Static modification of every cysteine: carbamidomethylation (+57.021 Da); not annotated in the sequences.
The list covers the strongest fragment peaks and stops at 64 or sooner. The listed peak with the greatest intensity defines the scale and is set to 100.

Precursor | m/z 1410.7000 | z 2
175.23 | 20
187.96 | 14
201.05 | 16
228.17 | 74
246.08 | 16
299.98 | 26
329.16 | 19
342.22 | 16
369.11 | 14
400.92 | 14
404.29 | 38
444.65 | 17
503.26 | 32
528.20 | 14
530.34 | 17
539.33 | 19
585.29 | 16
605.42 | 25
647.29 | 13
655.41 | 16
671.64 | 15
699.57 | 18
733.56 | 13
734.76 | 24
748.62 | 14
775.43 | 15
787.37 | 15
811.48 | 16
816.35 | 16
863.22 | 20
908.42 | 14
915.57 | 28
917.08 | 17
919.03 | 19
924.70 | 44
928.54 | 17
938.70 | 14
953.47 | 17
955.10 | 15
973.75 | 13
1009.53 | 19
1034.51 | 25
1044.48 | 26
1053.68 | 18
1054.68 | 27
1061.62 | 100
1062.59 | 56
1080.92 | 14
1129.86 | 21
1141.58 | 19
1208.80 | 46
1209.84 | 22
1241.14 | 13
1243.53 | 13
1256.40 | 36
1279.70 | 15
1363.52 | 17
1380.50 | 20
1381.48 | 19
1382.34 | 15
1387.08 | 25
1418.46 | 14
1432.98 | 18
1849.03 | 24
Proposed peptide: [Carbamyl]-LALNTDGTLEGLQAATFPGSSETVQEK, speculative
Measured neutral mass: 2819.385 Da
What each peak is: [(228.17, "b2"), (404.29, "y3"), (503.26, "y4"), (539.33, "b5-NH3"), (733.56, "y6"), (811.48, "b8-H2O"), (924.70, "b9-H2O"), (1044.48, "y10-NH3"), (1053.68, "b10-H2O"), (1054.68, "b10-NH3"), (1061.62, "y10"), (1062.59, "y10 isotope"), (1208.80, "y11"), (1209.84, "y11 isotope"), (1380.50, "y13"), (1381.48, "y13 isotope")]

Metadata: The sample was sourced from Methylorubrum extorquens PA1. Sample details: strain: PA1; material: bacterial cells. Protease for the digest: trypsin. Instrument: Orbitrap Fusion, HCD. Fragment tolerance: 0.5 m/z.